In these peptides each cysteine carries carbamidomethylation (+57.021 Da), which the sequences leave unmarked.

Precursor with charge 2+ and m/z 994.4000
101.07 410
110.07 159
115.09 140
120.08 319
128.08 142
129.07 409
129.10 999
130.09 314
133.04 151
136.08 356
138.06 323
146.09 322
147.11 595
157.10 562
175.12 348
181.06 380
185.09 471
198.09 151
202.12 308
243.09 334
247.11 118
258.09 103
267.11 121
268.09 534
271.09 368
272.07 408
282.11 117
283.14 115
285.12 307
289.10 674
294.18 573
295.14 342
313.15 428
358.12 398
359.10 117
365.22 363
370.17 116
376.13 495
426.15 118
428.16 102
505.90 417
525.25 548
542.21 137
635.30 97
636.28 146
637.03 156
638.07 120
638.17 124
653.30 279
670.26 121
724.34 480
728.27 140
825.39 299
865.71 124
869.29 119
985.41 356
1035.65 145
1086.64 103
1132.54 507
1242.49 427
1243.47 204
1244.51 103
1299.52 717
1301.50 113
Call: QCSPSQGPCCTAQCAFK selected as M+1
Certainty: strong
Close rivals: none found
Monoisotopic mass: 1985.7852 Da | Explained intensity: 63% | From protein: Disintegrin and metalloproteinase domain-containing protein 10 (ADAM10, O14672) | Species: Homo sapiens | Measured neutral mass: 1986.785 Da (M+1 peak) | Residues whose order the peaks leave open: Q1-C2, P4-Q6, P8-C9
Fragment assignments: 147.11 -> y1 +K; 294.18 -> y2 +F; 365.22 -> y3 +A; 525.25 -> y4 +C; 653.30 -> y5 +Q; 724.34 -> y6 +A; 825.39 -> y7 +T; 985.41 -> y8 +C; 1242.49 -> y10 +PC; 1299.52 -> y11 +G; 289.10 -> b2 +QC; 376.13 -> b3 +S; 129.10 -> y1-H2O; 130.09 -> y1-NH3; 636.28 -> y5-NH3; 271.09 -> b2-H2O; 272.07 -> b2-NH3; 358.12 -> b3-H2O; 359.10 -> b3-NH3; 542.21 -> b5-H2O; 670.26 -> b6-H2O; 728.27 -> b7-NH3; 101.07 -> a1; 157.10 -> int(SP-CO); 185.09 -> int(SP); 258.09 -> int(PC); 283.14 -> int(QGP); 295.14 -> int(PSQ-H2O); 313.15 -> int(PSQ); 370.17 -> int(PSQG); 120.08 -> Imm-F; 133.04 -> Imm-C(cam)

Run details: Source organism: Homo sapiens. The sample: material: peripheral blood mononuclear cells; treatment: inflammatory stimulation; extract: cytoplasmic protein fraction; method: Q Exactive, shotgun LC-MS/MS. The proteins underwent trypsin digestion. Tandem mass spectra were obtained by HCD.